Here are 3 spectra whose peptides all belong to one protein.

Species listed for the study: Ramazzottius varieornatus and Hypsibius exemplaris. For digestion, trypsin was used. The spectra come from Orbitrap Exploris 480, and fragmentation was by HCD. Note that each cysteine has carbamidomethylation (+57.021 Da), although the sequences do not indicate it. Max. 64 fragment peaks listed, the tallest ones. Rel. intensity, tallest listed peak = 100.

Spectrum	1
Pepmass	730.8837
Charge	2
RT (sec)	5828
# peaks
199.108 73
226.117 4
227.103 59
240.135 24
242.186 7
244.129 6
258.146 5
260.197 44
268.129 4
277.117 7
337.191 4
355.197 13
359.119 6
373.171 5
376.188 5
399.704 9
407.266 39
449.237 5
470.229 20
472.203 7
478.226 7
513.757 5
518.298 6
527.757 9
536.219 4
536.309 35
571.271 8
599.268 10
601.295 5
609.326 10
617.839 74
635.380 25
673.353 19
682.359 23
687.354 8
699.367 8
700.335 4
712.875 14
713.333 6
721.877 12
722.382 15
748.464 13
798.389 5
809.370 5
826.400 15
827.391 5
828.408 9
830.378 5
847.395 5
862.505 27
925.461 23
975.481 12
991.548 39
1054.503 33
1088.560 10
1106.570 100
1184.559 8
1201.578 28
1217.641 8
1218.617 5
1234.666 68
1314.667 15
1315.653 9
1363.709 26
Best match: PEKDENLVEFLK
Conf.: firm
Peak identities: a2 at 199.11 | b2 at 227.10 | int(EK-H2O) at 240.14 | y2-H2O at 242.19 | int(KD) at 244.13 | int(EK) at 258.15 | y2 at 260.20 | int(EF) at 277.12 | b3-H2O at 337.19 | b3 at 355.20 | int(DEN) at 359.12 | int(EKD) at 373.17 | int(VEF) at 376.19 | y3 at 407.27 | b4 at 470.23 | int(DENL) at 472.20 | y4-H2O at 518.30 | b9++ at 527.76 | y4 at 536.31 | a5 at 571.27 | b5 at 599.27 | b10++ at 601.30 | y10-NH3++ at 609.33 | y10++ at 617.84 | y5 at 635.38 | y11-H2O++ at 673.35 | y11++ at 682.36 | precursor-H2O++ at 721.88 | precursor-NH3++ at 722.38 | y6 at 748.46 | b7-NH3 at 809.37 | b7 at 826.40 | y7 at 862.51 | b8 at 925.46 | y8 at 991.55 | b9 at 1054.50 | y9-H2O at 1088.56 | y9 at 1106.57 | b10-NH3 at 1184.56 | b10 at 1201.58 | y10-NH3 at 1217.64 | y10 at 1234.67 | b11 at 1314.67 | y11 at 1363.71

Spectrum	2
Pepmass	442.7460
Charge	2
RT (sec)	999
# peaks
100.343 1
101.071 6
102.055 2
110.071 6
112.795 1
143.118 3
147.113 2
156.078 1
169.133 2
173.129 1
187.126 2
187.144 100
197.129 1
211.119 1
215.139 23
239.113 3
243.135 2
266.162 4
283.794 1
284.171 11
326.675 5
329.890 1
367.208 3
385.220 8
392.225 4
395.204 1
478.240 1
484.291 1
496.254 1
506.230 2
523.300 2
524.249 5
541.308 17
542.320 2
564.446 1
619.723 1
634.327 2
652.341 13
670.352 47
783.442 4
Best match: TLEGVTHK
Conf.: firm
Peak identities: imm. E at 102.06 | imm. H at 110.07 | y1 at 147.11 | a2 at 187.14 | b2-H2O at 197.13 | int(TH-CO) at 211.12 | b2 at 215.14 | int(TH) at 239.11 | int(LE) at 243.14 | y2-H2O at 266.16 | y2 at 284.17 | y6-H2O++ at 326.68 | y3-H2O at 367.21 | y3 at 385.22 | y7++ at 392.23 | int(GVTH) at 395.20 | y4 at 484.29 | y5-H2O at 523.30 | y5 at 541.31 | y6-H2O at 652.34 | y6 at 670.35 | y7 at 783.44

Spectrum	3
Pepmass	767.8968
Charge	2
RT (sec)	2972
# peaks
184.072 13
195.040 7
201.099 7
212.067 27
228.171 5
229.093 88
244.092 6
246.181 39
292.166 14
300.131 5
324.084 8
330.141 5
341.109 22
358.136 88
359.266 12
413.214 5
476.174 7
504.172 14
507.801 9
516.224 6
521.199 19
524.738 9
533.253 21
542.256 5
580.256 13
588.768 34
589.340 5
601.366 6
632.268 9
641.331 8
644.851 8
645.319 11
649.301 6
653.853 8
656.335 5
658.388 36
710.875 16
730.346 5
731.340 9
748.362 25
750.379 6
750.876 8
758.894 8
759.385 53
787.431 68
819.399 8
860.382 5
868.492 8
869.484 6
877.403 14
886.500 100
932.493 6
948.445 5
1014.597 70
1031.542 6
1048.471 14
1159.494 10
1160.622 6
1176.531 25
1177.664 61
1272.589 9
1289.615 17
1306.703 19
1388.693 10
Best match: NNEYKVEGNQLVK
Conf.: firm
Peak identities: a2 at 201.10 | b2-NH3 at 212.07 | y2-H2O at 228.17 | b2 at 229.09 | int(NE) at 244.09 | y2 at 246.18 | int(YK) at 292.17 | int(GNQ) at 300.13 | a3 at 330.14 | b3-NH3 at 341.11 | b3 at 358.14 | y3 at 359.27 | int(GNQL) at 413.21 | b4-NH3 at 504.17 | y9++ at 507.80 | b9-NH3++ at 516.22 | b4 at 521.20 | b9++ at 524.74 | b10-NH3++ at 580.26 | b10++ at 588.77 | y5 at 601.37 | b5-NH3 at 632.27 | y11-H2O++ at 644.85 | b5 at 649.30 | y11++ at 653.85 | y6 at 658.39 | y12++ at 710.88 | b6-H2O at 730.35 | b6-NH3 at 731.34 | b6 at 748.36 | precursor-H2O++ at 758.89 | precursor-NH3++ at 759.39 | y7 at 787.43 | b7-NH3 at 860.38 | y8-H2O at 868.49 | b7 at 877.40 | y8 at 886.50 | y9 at 1014.60 | b9 at 1048.47 | b10-NH3 at 1159.49 | y10-NH3 at 1160.62 | b10 at 1176.53 | y10 at 1177.66 | b11-NH3 at 1272.59 | b11 at 1289.62 | y11 at 1306.70 | b12 at 1388.69

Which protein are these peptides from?
SAHS8 (RvY_02430-1, A0A1D1UJQ1, Ramazzottius varieornatus).

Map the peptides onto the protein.
PEKDENLVEFLK (43-54), NNEYKVEGNQLVK (144-156), TLEGVTHK (159-166).

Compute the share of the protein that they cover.
In residues: 33 of 173, or 19%.